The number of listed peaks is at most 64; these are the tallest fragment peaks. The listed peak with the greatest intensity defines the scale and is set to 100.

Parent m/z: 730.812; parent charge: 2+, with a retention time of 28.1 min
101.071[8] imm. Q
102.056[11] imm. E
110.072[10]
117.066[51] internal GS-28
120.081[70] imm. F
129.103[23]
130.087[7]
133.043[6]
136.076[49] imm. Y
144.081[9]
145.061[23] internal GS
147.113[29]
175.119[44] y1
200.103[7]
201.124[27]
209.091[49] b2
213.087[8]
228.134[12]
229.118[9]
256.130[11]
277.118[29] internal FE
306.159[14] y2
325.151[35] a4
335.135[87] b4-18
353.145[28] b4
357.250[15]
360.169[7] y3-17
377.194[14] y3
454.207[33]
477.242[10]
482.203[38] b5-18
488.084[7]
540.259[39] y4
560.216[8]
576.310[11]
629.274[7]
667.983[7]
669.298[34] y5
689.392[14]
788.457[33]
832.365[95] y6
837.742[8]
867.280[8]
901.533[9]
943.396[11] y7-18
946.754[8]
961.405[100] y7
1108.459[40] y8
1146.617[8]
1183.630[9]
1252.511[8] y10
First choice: (-17.03)-QPGSFEYEYAMR - 0.99
Modifications: cyclisation to pyroglutamate on the N-terminus
Formula: C66H89N15O21S
Monoisotopic mass: 1459.6078 Da
Matched intensity: 72%
Bonds covered: 9 of 11
From protein: Non-POU domain-containing octamer-binding protein (NONO, Q15233)

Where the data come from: In terms of species, the sample is from Homo sapiens. The data were collected using HCD fragmentation.